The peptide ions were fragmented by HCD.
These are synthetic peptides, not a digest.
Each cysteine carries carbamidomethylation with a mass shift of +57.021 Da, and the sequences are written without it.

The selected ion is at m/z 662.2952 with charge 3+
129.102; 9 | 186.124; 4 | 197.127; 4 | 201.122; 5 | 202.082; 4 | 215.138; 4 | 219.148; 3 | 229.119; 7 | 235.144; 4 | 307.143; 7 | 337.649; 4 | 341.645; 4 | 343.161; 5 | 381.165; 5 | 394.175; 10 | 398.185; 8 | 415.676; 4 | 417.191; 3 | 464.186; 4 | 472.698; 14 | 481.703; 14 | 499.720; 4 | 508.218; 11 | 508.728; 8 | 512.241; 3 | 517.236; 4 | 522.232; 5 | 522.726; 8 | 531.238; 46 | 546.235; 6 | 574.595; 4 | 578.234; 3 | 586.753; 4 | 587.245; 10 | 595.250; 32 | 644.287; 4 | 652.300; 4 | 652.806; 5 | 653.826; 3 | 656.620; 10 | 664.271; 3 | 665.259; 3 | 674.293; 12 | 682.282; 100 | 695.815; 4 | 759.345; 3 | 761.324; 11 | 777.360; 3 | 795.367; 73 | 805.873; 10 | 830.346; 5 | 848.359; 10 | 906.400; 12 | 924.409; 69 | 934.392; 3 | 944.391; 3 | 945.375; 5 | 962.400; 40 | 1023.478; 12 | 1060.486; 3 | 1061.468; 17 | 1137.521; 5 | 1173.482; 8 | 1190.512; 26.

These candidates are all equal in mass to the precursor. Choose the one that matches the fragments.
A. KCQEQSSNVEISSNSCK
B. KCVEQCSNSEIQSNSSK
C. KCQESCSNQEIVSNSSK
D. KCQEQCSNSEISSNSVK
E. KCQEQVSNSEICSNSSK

Answer: A
Number of matched b and y ions: 26 for A, 1 for B, 2 for C, 4 for D and 13 for E.

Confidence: 99%
Interpreted peaks:
129.10: y1-H2O
201.12: IS internal
202.08: SN internal
229.12: VE internal
307.14: y2
337.65: b5 2+
341.65: y6 2+
343.16: NVE internal
381.17: b6 2+
394.18: y3
398.19: y7 2+
415.68: b7-H2O 2+
417.19: b3
472.70: b8-H2O 2+
481.70: b8 2+
508.22: y4
512.24: y9 2+
522.23: b9-H2O 2+
522.73: b9-NH3 2+
531.24: b9 2+
546.24: b4
586.75: b10-H2O 2+
587.25: b10-NH3 2+
595.25: y5
652.30: b11 2+
652.81: b11 2+ isotope
656.62: prec-NH3 3+
664.27: y6-H2O
665.26: y6-NH3
674.29: b5
682.28: y6
695.82: b12 2+
761.32: b6
777.36: y7-H2O
795.37: y7
830.35: b7-H2O
848.36: b7
906.40: y8-H2O
924.41: y8
944.39: b8-H2O
945.38: b8-NH3
962.40: b8
1023.48: y9
1061.47: b9
1137.52: y10
1173.48: b10-NH3
1190.51: b10